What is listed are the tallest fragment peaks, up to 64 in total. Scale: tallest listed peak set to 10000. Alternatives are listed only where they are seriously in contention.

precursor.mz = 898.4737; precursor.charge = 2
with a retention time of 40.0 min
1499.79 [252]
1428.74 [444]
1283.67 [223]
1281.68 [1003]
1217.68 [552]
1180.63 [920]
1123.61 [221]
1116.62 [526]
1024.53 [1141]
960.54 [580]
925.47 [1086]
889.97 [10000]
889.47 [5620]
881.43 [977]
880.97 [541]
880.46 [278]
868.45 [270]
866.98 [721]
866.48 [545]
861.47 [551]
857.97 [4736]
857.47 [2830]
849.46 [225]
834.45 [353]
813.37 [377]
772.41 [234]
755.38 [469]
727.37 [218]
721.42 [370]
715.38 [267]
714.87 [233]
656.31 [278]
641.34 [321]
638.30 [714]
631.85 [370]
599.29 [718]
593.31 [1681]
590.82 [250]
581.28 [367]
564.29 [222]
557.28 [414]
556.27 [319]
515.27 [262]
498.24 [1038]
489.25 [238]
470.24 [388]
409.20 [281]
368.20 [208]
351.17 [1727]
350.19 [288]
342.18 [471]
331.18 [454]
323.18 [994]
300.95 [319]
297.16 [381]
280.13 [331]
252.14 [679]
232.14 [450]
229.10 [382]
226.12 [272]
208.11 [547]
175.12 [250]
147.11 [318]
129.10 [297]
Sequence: QPAAFTGVVGM[Oxidation]KPTYGR [confident]
Modifications: oxidation on M11
Elemental formula: C80H126N22O23S
Precursor error: +13.4 ppm
Explained intensity: 67%
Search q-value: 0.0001
Residues whose order the peaks leave open: P13-Y15
Annotated peaks: 175.12 -> y1, 208.11 -> b2-H2O, 226.12 -> b2, 232.14 -> y2, 280.13 -> b3-NH3, 297.16 -> b3, 350.19 -> b4-H2O, 351.17 -> b4-NH3, 368.20 -> b4, 498.24 -> b5-NH3, 515.27 -> b5, 590.82 -> y11^2+, 593.31 -> y5, 599.29 -> b6-NH3, 641.34 -> y12^2+, 656.31 -> b7-NH3, 714.87 -> y13^2+, 715.38 -> y13^2+ iso1, 721.42 -> y6, 755.38 -> b8-NH3, 772.41 -> b8, 834.45 -> y16^2+, 861.47 -> y8-CH4SO, 866.48 -> prec-CH4SO^2+, 866.98 -> prec-CH4SO^2+ iso1, 868.45 -> y7, 889.47 -> prec-H2O^2+, 889.97 -> prec-NH3^2+, 925.47 -> y8, 960.54 -> y9-CH4SO, 1024.53 -> y9, 1116.62 -> y11-CH4SO, 1123.61 -> y10, 1180.63 -> y11, 1217.68 -> y12-CH4SO, 1281.68 -> y12, 1283.67 -> b13-NH3, 1428.74 -> y13, 1499.79 -> y14

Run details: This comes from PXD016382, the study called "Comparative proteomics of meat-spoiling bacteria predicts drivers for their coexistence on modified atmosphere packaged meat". Recorded for this sample: material: bacterial cells; medium: meat simulation medium; time: exponential growth phase. The protein sample was treated with trypsin for digestion. Spectra from Q Exactive HF-X, fragmentation method HCD.